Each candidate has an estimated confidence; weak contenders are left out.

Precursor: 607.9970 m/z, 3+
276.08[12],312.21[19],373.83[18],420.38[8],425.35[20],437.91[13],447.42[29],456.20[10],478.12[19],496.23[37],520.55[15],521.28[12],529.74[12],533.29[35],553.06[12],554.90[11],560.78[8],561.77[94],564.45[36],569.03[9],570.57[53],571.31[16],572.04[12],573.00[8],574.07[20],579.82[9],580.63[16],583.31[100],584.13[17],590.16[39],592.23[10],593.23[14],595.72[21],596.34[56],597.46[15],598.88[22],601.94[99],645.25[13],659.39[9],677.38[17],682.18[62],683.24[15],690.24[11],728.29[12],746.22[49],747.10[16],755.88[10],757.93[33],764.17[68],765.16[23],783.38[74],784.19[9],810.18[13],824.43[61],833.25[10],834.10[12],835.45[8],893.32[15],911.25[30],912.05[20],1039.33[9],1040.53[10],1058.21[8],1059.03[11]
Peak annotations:
312.21 y2+
425.35 y3+
456.20 y8++ or b5++
496.23 y4+
529.74 y9++
533.29 b1+
561.77 b7-H2O++
570.57 b7++
583.31 y5+
584.13 y5+ 13C
590.16 b2+
601.94 precursor-H2O+++
645.25 y12++
659.39 b3-H2O+
677.38 b3+
682.18 y6+
683.24 y6+ 13C
755.88 b11++
764.17 b4+
765.16 b4+ 13C
783.38 y7+
784.19 y7+ 13C
824.43 b12++
911.25 y8+ or b5+
1039.33 b6+
Rank 1: [+304.2071]-K[+100.0160]GSSFQTVSALHR [90%]
PTMs: a TMTpro tag on the N-terminus and succinylation on K1 | Monoisotopic mass: 1820.9706 Da | Mass error: -0.8 ppm | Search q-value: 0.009 | Neutral mass: 1820.969 Da | Order taken from the database: F5-Q6

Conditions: Sample species: Homo sapiens. Digestion: trypsin. Which instrument and fragmentation? Orbitrap Fusion Lumos and CID. Low-resolution MS/MS; allow 0.5 m/z on fragment masses.